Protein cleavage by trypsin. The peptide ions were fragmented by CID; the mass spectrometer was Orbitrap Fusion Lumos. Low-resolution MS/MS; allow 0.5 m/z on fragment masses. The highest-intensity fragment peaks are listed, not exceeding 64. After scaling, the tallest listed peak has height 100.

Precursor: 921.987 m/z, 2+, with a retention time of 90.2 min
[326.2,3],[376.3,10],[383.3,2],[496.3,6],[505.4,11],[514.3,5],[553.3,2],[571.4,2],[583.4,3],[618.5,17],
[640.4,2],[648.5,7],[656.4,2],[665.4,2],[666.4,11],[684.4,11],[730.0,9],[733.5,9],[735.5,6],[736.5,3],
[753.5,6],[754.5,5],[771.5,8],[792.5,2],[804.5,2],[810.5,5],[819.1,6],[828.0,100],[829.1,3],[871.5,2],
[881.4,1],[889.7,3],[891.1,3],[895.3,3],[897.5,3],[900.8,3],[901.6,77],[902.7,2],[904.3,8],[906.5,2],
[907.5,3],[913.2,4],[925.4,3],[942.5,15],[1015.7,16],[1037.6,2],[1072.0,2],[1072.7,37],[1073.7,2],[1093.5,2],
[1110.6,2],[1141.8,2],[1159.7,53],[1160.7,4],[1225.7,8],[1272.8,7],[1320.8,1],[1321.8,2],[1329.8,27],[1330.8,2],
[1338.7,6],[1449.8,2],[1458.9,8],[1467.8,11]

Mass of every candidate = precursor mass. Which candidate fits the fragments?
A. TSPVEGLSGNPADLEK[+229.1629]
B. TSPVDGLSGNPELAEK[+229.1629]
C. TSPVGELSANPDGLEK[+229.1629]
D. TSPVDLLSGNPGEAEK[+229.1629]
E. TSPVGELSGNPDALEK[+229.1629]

Candidate A.

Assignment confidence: very strong, 99%
Peaks accounted for:
- 828.0: y14(2+)
- 901.6: y6
- 1159.7: y9
- 1072.7: y8
- 1329.8: y11
- 618.5: y3
- 1015.7: y7
- 942.5: b10
- 684.4: b7
- 1467.8: b15
- 505.4: y2
- 666.4: b7-18
- 376.3: y1
- 733.5: y4
- 730.0: y12(2+)
- 1458.9: y12
- 771.5: b8
- 1225.7: b13
- 1272.8: y10
- 753.5: b8-18
- 1338.7: b14
- 496.3: b5-18
- 810.5: b9-18
- 514.3: b5
- 1160.7: y9 13C
- 913.2: precursor-18(2+)
- 1449.8: b15-18
- 871.5: y15(2+)
- 804.5: y5
- 1110.6: b12
- 553.3: b6-18
- 665.4: y11(2+)
- 1330.8: y11 13C
- 1141.8: y9-18
- 1073.7: y8 13C
- 902.7: y6 13C
- 656.4: a7
- 1093.5: b12-17
- 571.4: b6
- 1320.8: b14-18